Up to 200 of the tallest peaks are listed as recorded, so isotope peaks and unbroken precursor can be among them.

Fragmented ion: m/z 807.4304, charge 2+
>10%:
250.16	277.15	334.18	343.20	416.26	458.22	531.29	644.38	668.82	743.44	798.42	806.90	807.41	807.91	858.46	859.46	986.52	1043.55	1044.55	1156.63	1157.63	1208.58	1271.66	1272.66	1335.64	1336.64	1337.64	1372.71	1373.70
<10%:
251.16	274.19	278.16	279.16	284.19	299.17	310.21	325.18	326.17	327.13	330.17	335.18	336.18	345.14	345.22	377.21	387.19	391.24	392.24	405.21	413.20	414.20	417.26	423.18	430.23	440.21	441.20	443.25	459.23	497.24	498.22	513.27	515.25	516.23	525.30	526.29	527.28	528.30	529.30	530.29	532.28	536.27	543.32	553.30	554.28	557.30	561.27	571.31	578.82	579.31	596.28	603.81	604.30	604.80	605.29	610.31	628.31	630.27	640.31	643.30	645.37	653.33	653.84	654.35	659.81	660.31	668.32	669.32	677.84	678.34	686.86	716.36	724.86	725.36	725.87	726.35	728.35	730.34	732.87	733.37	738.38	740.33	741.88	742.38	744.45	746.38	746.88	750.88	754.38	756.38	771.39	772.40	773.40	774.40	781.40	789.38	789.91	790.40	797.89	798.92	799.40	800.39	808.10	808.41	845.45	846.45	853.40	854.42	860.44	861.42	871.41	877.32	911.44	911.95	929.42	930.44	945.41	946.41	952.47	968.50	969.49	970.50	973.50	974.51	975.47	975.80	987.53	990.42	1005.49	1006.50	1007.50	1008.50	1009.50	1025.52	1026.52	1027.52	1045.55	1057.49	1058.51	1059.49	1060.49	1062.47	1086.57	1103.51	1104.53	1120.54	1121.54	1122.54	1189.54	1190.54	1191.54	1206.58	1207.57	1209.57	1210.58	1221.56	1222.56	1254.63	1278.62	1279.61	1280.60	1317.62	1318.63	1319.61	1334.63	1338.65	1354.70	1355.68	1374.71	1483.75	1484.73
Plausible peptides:
1. IQTDIGQDVIDAAVR	99%
Elemental formula: C68H116N20O25
Theoretical neutral mass: 1612.8420 Da
Mass error: +2.6 ppm
Explained intensity: 54%
Source protein: Protein GrpE (grpE, A0A7Y4IFI6)
Residues: 13-27
Taxon: Myxococcus xanthus
Precursor neutral mass: 1612.846 Da
Marked peaks:
- y2, 274.19
- int(IGQ), 299.17
- b3-H2O, 325.18
- b3-NH3, 326.17
- int(QTD-H2O), 327.13
- int(TDI), 330.17
- b3, 343.20
- int(QTD), 345.14
- y3, 345.22
- int(TDIG), 387.19
- int(DIGQ), 414.20
- y4, 416.26
- y4 M+1, 417.26
- a4, 430.23
- b4-H2O, 440.21
- b4-NH3, 441.20
- b4, 458.22
- b4 M+1, 459.23
- y5, 531.29
- b5-H2O, 553.30
- b5-NH3, 554.28
- b5, 571.31
- y11++, 578.82
- b6-H2O, 610.31
- y6, 644.38
- y6 M+1, 645.37
- y13++, 686.86
- b7-H2O, 738.38
- y14-H2O++, 741.88
- y14-H2O++ M+1, 742.38
- y7, 743.44
- y7 M+1, 744.45
- y14++, 750.88
- b7, 756.38
- prec-H2O++, 798.42
- prec-H2O++ M+1, 798.92
- b8-H2O, 853.40
- y8, 858.46
- b8, 871.41
- b9-H2O, 952.47
- y9-NH3, 969.49
- y9-NH3 M+1, 970.50
- y9, 986.52
- y9 M+1, 987.53
- y10-NH3, 1026.52
- y10-NH3 M+1, 1027.52
- y10, 1043.55
- y10 M+1, 1044.55
- y10 M+2, 1045.55
- y11, 1156.63
- y11 M+1, 1157.63
- y12-NH3, 1254.63
- y12, 1271.66
- y12 M+1, 1272.66
- y13-H2O, 1354.70
- y13-NH3, 1355.68
- y13, 1372.71
- y13 M+1, 1373.70
- y13 M+2, 1374.71
- y14-NH3, 1483.75
Likely interfering peptide: YIGASNFSGWHLMK (2+), giving b2 277.15, y2 278.16, b3 334.18, y3 391.24, y4 528.30, y12 1334.63

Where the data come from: Sample source (organism): Myxococcus xanthus. The sample: material: cells; treatment: biotin 100 µM and cephalexin 35 µg/ml; time: 4 h; medium: 1% CTT liquid medium; extract: streptavidin enrichment of biotinylated proteins, on-bead tryptic digest. Proteolysis was carried out with trypsin. Run on Orbitrap Exploris 480, fragmented with HCD.